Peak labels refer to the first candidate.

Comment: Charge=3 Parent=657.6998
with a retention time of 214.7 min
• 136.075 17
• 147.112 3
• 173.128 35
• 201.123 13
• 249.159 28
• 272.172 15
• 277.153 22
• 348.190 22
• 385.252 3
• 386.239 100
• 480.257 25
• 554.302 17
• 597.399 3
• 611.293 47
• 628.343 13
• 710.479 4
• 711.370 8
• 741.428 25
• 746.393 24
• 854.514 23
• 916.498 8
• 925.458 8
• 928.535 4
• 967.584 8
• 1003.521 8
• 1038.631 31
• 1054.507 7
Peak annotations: 147.112: y1, 746.393: y6, 916.498: y8, 1003.521: y9, 597.399: b5, 710.479: b6
Assignment: KLIELLEESGIDELEIK
Confidence in the match: good
Runners-up: n/a
Calculated monoisotopic mass: 1970.0823 Da | Precursor mass error: -2.4 ppm | Bonds covered: 6 of 16 | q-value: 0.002 | Protein match: Biotin carboxyl carrier protein of acetyl-CoA carboxylase (accB, Q88QD5) | Location: 8-24 | Species: Pseudomonas putida | Measured neutral mass: 1970.078 Da | Stretches of unproven order: K1-L5, G10-I11, D12-I16

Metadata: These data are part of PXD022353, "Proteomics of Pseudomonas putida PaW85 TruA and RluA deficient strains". The sample originates from Pseudomonas putida KT2440. The sample: strain: PaW85 (KT2440 isogenic); material: whole cells; genotype: truA deletion; medium: M9 glucose + casamino acids; time: mid-log phase. Cleavage enzyme: trypsin. Tandem mass spectra were obtained on LTQ Orbitrap XL.